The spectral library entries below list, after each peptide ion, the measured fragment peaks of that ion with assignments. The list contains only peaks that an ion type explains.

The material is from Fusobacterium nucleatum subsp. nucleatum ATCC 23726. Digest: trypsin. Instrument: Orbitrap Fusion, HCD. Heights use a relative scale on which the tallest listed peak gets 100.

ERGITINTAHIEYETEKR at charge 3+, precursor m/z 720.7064
171.113 : 10 <internal GI>, 175.119 : 36 <y1>,
209.104 : 5 <internal AH>, 215.139 : 6 <internal IT>,
223.156 : 22 <internal HI-CO>, 251.151 : 15 <internal HI>,
269.125 : 6 <b2-NH3>, 286.152 : 4 <b2>,
286.188 : 4 <y2-NH3>, 303.215 : 34 <y2>,
434.239 : 16 <b8-H2O²⁺>, 443.244 : 10 <b8²⁺>,
469.757 : 4 <b9-H2O²⁺>, 533.300 : 27 <y4>,
539.293 : 5 <b5-H2O>, 547.292 : 43 <b10²⁺>,
557.306 : 10 <b5>, 602.803 : 23 <y9²⁺>,
603.834 : 8 <b11²⁺>, 642.394 : 5 <a6>,
662.346 : 16 <y5>, 668.356 : 14 <b12²⁺>,
670.390 : 15 <b6>, 784.433 : 18 <b7>,
825.412 : 41 <y6>, 857.485 : 14 <a8>,
867.470 : 8 <b8-H2O>, 885.482 : 19 <b8>,
928.523 : 46 <a9>, 936.444 : 12 <y7-H2O>,
938.504 : 8 <b9-H2O>, 954.454 : 100 <y7>,
956.517 : 100 <b9>, 1050.515 : 5 <y8-NH3>,
1067.538 : 78 <y8>, 1093.572 : 10 <b10>,
1204.596 : 29 <y9>, 1275.633 : 5 <y10>
Certainty: secure

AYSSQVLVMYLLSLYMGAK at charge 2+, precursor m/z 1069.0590
201.123 : 48 <y2-NH3>, 207.113 : 70 <a2>,
235.108 : 55 <b2>, 275.172 : 68 <y3>,
303.131 : 38 <internal SSQ>, 315.167 : 33 <internal SQV>,
322.140 : 38 <b3>, 390.239 : 39 <internal YLL>,
406.213 : 96 <y4>, 408.195 : 44 <internal MYL>,
569.277 : 94 <y5>, 636.300 : 31 <b6>,
682.362 : 53 <y6>, 769.394 : 100 <y7>,
882.478 : 55 <y8>, 995.562 : 56 <y9>,
1158.626 : 48 <y10>, 1289.668 : 83 <y11>,
1388.732 : 50 <y12>, 1501.817 : 34 <y13>
Certainty: secure

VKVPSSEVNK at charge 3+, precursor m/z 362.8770
129.102 : 100 <y1-H2O>, 130.087 : 26 <y1-NH3>,
147.113 : 35 <y1>, 210.161 : 6 <b2-H2O>,
228.171 : 15 <b2>, 244.130 : 12 <y2-NH3>,
256.166 : 13 <b5²⁺>, 261.156 : 25 <y2>,
309.229 : 5 <b3-H2O>, 327.240 : 12 <b3>,
360.225 : 10 <y3>, 576.300 : 5 <y5>
Certainty: secure